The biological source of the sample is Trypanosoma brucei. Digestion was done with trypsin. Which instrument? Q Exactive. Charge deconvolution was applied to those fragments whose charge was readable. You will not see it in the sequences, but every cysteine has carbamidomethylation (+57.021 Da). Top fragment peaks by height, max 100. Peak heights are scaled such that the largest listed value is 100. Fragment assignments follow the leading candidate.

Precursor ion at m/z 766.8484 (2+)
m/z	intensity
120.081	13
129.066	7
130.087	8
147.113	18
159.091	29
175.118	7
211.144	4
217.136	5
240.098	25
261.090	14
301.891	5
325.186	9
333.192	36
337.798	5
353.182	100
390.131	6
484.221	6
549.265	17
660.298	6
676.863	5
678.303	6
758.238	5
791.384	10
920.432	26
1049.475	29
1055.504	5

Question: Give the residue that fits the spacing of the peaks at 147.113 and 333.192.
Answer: Measured gap 186.079 versus residue mass 186.079: a match to tryptophan (W).

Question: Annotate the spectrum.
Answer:
y1 +K: 147.113
y2 +W: 333.192
y4 +SE: 549.265
y5 +E: 678.303
y6 +L: 791.384
y7 +E: 920.432
y8 +E: 1049.475
b2 +[Gln->pyro-Glu]-QQ: 240.098
b3 +L: 353.182
b4 +M: 484.221
y1-NH3: 130.087
y5-H2O: 660.298
a3: 325.186
ME internal: 261.090
MEE internal: 390.131
imm(W): 159.091

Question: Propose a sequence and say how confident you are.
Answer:
  [Gln->pyro-Glu]-QQLMEELESEWK: 99%

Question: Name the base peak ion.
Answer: Ion b3 is the peak at m/z 353.182: the first 3 residues (QQL), charge 1+.

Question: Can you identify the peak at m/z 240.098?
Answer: m/z 240.098 represents b2, namely the first 2 residues (QQ), charge 1+.